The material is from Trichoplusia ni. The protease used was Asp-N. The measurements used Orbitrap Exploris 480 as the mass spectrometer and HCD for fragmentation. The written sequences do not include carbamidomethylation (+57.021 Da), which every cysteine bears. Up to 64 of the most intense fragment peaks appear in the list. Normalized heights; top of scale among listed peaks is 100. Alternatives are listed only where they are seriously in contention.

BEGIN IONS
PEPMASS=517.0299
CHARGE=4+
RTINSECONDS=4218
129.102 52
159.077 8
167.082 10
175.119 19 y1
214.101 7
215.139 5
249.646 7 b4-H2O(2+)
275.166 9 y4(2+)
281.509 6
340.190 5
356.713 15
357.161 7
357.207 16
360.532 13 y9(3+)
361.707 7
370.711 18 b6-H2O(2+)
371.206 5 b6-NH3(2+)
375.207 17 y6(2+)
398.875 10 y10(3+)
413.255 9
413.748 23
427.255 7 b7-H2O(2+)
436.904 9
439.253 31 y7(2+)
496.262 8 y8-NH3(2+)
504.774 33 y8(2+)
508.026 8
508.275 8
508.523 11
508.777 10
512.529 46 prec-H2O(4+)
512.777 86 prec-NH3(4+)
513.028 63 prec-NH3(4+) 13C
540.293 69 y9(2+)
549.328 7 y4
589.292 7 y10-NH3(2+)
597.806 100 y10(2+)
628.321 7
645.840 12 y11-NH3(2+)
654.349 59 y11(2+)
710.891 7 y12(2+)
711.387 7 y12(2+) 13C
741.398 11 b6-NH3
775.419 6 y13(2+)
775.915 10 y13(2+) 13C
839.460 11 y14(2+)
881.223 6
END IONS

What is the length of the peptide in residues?
The peptide has 17 residues.

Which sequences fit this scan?
QMKKEILDAMKAEFARR, 99%

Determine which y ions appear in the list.
y1, y4, y6, y7, y8, y9, y10, y11, y12, y13 and y14.